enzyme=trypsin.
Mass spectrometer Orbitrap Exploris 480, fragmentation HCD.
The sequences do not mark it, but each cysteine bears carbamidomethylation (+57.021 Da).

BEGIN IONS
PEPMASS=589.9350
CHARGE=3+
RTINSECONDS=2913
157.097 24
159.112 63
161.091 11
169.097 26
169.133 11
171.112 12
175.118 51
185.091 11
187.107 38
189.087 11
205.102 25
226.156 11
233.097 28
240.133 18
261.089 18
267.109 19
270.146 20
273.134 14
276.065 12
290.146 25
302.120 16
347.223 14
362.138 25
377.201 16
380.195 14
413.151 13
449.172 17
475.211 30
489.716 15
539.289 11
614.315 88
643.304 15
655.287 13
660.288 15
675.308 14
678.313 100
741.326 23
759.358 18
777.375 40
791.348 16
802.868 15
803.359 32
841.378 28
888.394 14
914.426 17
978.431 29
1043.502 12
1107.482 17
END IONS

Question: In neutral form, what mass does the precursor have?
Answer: A neutral mass of 1766.783 Da follows from (m/z − 1.00728) × 3.

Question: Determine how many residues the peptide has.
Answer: The peptide has 15 residues.

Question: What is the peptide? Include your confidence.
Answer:
- VSTMELEHYPGM(ox)TEK, 0.99

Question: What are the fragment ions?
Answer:
159.112  a2
169.097  b2-18
187.107  b2
270.146  b3-18
362.138  internal TME
377.201  y3
380.195  internal LEH
449.172  internal STME
489.716  y8^2
614.315  y6-64
643.304  b6-18
675.308  y11^2
678.313  y6
777.375  y7-64
791.348  y13^2
841.378  y7
978.431  y8
1107.482  y9

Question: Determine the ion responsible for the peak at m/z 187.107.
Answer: The ion at m/z 187.107 is b2, corresponding to the first 2 residues (VS), charge 1+.

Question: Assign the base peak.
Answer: That peak, m/z 678.313, is y6: the last 6 residues (PGMTEK), charge 1+.

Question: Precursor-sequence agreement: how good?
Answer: The error is -1.3 ppm, given a calculated m/z of 589.9358.